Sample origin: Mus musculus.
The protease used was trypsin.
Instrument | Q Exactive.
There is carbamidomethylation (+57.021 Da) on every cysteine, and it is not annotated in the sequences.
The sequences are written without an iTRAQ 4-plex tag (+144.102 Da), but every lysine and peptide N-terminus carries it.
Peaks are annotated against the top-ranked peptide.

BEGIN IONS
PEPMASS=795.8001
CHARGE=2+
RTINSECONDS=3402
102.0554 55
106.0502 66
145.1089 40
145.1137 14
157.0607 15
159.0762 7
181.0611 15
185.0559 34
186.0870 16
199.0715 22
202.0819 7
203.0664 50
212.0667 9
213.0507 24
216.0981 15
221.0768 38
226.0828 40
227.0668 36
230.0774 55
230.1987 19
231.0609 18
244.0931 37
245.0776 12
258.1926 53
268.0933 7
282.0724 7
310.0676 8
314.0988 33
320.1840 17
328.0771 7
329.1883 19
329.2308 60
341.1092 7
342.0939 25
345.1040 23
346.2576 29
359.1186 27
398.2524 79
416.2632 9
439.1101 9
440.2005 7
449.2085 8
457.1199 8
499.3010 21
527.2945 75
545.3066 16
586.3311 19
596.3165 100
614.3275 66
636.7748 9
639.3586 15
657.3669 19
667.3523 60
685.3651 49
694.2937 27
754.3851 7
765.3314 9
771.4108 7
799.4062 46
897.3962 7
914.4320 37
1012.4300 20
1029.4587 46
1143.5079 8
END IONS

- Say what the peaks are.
  106.0502 [y1 +S], 221.0768 [y2 +D], 258.1926 [b1 +L], 329.2308 [b2 +A], 416.2632 [b3 +S], 545.3066 [b4 +E], 897.3962 [b7 +S(ph)AN], 203.0664 [y2-H2O], 398.2524 [b3-H2O], 527.2945 [b4-H2O], 614.3275 [b5-H3PO4], 694.2937 [b5-H2O], 685.3651 [b6-H3PO4], 765.3314 [b6-H2O], 799.4062 [b7-H3PO4], 914.4320 [b8-H3PO4], 1029.4587 [b9-H3PO4], 1143.5079 [b10-H3PO4], 230.1987 [a1], 159.0762 [int(AS)], 186.0870 [int(AN)], 202.0819 [int(ND-CO)], 216.0981 [int(NE-CO)], 226.0828 [int(NE-H2O)], 227.0668 [int(ED-H2O)], 230.0774 [int(ND)], 231.0609 [int(DD)], 244.0931 [int(NE)], 245.0776 [int(ED)], 341.1092 [int(DNE-H2O)], 345.1040 [int(NDD)], 359.1186 [int(DNE)], 102.0554 [imm. E], 145.1089 [whole tag]

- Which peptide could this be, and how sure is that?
  1) LASES(ph)ANDDNEDS (0.90)
2) LAS(ph)ESANDDNEDS (0.10)